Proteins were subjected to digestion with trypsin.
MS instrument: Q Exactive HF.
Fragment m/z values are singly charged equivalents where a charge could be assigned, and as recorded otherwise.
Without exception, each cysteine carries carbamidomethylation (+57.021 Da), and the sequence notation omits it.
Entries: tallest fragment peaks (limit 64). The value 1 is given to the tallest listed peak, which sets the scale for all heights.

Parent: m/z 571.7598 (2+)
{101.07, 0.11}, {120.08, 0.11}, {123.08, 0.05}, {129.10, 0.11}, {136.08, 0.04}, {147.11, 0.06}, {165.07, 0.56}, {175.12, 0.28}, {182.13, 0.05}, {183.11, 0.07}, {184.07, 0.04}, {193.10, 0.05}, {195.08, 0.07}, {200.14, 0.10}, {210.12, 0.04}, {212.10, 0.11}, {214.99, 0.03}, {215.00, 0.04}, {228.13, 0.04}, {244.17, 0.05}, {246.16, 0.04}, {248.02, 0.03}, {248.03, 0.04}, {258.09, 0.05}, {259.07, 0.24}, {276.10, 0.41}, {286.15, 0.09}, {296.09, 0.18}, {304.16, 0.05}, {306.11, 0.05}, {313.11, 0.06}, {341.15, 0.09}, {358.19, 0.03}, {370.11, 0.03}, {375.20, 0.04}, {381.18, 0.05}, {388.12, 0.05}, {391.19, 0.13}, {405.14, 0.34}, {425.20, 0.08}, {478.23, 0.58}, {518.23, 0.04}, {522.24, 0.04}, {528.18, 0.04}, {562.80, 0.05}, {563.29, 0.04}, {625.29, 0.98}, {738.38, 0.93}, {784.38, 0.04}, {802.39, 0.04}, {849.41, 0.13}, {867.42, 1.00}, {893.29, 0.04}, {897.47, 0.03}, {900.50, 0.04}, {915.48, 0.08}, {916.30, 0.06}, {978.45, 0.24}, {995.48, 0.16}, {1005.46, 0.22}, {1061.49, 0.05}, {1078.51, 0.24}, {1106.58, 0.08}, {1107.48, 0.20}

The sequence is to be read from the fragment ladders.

Precursor m/z 571.7598, charge 2+, neutral mass 1141.505 Da.

From a start of water plus a proton (19.018), the y ions read from the C-terminal end:
y1 175.12: +156.10 = R
y2 304.16: +129.04 = E
y3 391.19: +87.03 = S
y4 478.23: +87.04 = S
y5 625.29: +147.06 = F
y6 738.38: +113.09 = L/I
y7 867.42: +129.04 = E
y8 995.48: +128.06 = Q
Mass difference, last y ion to MH+: 147.03 = M(+15.99)

b ions read from the N-terminal end; the starting point is a proton (1.007):
b2 276.10: +275.09 = a gap that could be M(+15.99) + Q
b3 405.14: +129.04 = E
b4 518.23: +113.09 = L/I

The spectrum is assigned to M[Oxidation]QELFSSER, calculated mass 1141.507 Da. These steps cannot tell L from I.

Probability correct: 99%
Peak labels:
  101.07 Q immonium
  120.08 F immonium
  175.12 y1
  212.10 b2-CH4SO
  258.09 b2-H2O
  259.07 b2-NH3
  276.10 b2
  286.15 y2-H2O
  304.16 y2
  341.15 b3-CH4SO
  388.12 b3-NH3
  391.19 y3
  405.14 b3
  478.23 y4
  518.23 b4
  625.29 y5
  738.38 y6
  849.41 y7-H2O
  867.42 y7
  978.45 y8-NH3
  995.48 y8